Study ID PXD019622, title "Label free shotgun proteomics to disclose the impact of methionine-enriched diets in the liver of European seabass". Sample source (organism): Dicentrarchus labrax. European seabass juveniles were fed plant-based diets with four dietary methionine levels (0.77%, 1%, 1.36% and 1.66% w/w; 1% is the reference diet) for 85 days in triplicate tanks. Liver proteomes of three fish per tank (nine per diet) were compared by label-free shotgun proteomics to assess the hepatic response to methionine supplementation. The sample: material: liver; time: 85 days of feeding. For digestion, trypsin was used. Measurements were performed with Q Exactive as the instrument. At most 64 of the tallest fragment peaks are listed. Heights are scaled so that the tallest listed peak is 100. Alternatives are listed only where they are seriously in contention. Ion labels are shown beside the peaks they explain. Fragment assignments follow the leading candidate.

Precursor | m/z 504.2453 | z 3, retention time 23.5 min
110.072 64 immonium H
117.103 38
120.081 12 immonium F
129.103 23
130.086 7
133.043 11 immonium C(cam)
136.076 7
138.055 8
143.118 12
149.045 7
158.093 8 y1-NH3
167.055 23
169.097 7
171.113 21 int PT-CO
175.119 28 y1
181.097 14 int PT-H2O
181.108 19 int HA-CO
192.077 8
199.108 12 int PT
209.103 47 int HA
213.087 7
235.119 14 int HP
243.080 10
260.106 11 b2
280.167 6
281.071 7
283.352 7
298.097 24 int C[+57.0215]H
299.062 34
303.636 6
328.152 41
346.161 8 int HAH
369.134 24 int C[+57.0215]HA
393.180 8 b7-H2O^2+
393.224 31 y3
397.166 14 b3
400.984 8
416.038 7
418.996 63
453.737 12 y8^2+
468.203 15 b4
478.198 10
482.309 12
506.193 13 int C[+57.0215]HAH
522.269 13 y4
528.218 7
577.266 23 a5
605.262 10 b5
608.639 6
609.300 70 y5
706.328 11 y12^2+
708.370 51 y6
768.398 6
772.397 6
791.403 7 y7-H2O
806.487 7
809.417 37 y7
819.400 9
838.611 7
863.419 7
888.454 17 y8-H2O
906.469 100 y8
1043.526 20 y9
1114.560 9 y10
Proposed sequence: VC[+57.0215]HAHPTVSEAFR (near certain)
Molecular formula: C65H99N21O19S; Theoretical neutral mass: 1509.7147 Da; Explained intensity: 65%; Cleavages seen: 11 of 12; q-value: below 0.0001; From protein: Dihydrolipoyl dehydrogenase (dldh, A0A8P4GCD7); Neutral mass: 1509.714 Da; Stretches of unproven order: A11-F12